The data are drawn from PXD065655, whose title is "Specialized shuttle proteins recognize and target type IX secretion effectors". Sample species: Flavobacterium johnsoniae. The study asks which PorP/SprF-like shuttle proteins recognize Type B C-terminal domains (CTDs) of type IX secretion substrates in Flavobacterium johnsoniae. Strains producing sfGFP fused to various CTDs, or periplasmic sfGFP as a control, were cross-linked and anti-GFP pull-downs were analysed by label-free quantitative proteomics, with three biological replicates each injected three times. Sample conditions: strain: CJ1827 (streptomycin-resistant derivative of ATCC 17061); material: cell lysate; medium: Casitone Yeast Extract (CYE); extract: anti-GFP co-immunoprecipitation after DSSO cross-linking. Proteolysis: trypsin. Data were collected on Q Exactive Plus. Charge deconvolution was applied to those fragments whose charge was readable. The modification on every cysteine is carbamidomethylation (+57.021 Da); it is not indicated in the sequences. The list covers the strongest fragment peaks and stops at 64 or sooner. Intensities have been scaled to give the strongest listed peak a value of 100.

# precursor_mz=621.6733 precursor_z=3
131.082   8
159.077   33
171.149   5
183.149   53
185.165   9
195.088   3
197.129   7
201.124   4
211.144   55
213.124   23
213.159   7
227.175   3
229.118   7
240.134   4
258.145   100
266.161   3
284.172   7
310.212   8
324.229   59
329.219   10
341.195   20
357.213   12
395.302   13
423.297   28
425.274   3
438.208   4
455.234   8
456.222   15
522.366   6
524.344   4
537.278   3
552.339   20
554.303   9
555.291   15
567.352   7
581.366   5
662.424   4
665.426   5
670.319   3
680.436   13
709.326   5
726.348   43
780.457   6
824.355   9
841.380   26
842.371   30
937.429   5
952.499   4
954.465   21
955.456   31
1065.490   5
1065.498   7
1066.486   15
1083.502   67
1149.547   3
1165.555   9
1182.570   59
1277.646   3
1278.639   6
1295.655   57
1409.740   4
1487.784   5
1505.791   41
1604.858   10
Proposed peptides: unknown
Precursor neutral mass: 1861.998 Da